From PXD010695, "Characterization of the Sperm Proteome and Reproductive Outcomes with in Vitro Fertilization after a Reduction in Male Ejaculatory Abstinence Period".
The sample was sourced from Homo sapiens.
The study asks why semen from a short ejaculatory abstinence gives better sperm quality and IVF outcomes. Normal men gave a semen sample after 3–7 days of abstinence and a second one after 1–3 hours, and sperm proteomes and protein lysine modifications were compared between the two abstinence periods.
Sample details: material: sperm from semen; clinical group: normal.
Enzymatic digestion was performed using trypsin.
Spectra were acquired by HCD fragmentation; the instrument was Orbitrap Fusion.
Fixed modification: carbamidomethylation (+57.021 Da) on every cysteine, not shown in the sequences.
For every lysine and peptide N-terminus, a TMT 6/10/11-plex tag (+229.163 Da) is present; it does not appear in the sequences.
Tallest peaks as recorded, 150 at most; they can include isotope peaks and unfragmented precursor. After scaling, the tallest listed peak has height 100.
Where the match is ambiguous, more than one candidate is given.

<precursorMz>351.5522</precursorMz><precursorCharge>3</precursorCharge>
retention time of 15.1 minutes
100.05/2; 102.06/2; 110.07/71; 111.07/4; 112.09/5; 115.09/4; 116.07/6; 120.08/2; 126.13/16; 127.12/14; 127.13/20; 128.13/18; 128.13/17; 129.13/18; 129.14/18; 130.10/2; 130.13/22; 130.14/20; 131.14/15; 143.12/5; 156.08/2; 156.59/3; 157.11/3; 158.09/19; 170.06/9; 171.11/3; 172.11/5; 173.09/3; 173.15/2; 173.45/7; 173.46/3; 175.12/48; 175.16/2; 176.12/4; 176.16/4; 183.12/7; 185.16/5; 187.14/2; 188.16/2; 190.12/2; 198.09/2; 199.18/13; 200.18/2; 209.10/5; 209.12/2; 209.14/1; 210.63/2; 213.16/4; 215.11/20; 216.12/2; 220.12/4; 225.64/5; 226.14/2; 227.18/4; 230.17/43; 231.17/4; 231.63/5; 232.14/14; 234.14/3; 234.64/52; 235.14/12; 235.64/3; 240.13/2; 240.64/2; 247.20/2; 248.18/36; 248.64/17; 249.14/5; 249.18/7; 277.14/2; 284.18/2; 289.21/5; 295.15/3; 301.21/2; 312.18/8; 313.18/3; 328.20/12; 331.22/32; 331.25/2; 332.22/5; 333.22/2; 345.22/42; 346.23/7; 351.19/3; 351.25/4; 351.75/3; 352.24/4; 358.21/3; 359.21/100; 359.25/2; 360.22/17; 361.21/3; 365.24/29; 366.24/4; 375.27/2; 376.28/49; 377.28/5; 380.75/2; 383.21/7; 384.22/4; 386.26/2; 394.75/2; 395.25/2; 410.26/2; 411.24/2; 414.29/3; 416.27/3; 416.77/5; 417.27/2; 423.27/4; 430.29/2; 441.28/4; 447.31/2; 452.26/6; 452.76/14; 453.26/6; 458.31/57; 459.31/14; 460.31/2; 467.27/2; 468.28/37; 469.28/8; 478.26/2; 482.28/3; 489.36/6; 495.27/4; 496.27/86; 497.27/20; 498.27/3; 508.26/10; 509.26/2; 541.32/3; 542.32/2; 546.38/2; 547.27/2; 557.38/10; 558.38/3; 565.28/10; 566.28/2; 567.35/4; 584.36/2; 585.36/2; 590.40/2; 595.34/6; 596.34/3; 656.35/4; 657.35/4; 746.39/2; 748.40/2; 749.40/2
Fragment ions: [(102.06, "immonium E"), (110.07, "immonium H"), (111.07, "immonium H 13C"), (112.09, "immonium R-NH3"), (126.13, "reporter"), (127.12, "reporter"), (127.13, "reporter"), (128.13, "reporter"), (128.13, "reporter"), (129.13, "reporter"), (129.14, "reporter"), (130.13, "reporter"), (130.14, "reporter"), (131.14, "reporter"), (143.12, "int(LG-CO)"), (157.11, "y1-H2O"), (158.09, "y1-NH3"), (171.11, "int(LG)"), (175.12, "y1"), (176.12, "y1 13C"), (185.16, "int(VL-CO)"), (199.18, "int(LL-CO)"), (200.18, "int(LL-CO) 13C"), (213.16, "int(VL)"), (215.11, "y2-NH3"), (216.12, "y2-NH3 13C"), (227.18, "int(LL)"), (230.17, "intact tag"), (231.17, "intact tag 13C"), (232.14, "y2"), (248.64, "b2²⁺"), (249.14, "b2²⁺ 13C"), (328.20, "y3-NH3"), (331.22, "a1"), (332.22, "a1 13C"), (345.22, "y3"), (346.23, "y3 13C"), (359.21, "b1"), (360.22, "b1 13C"), (441.28, "y4-NH3"), (458.31, "y4"), (459.31, "y4 13C"), (460.31, "y4 13C2"), (468.28, "a2"), (469.28, "a2 13C"), (478.26, "b2-H2O"), (496.27, "b2"), (497.27, "b2 13C"), (498.27, "b2 13C2"), (557.38, "y5"), (558.38, "y5 13C"), (567.35, "a3"), (595.34, "b3"), (596.34, "b3 13C")]
Peptide call: EHVLLGR
How sure: 99%
Modified residues: only the fixed ones
Formula: C44[13C]4H82N13[15N]O12
Monoisotopic mass: 1051.6341 Da
Mass error: +0.6 ppm
Matched intensity: 66%
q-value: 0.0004
Precursor neutral mass: 1051.635 Da
Stretches of unproven order: none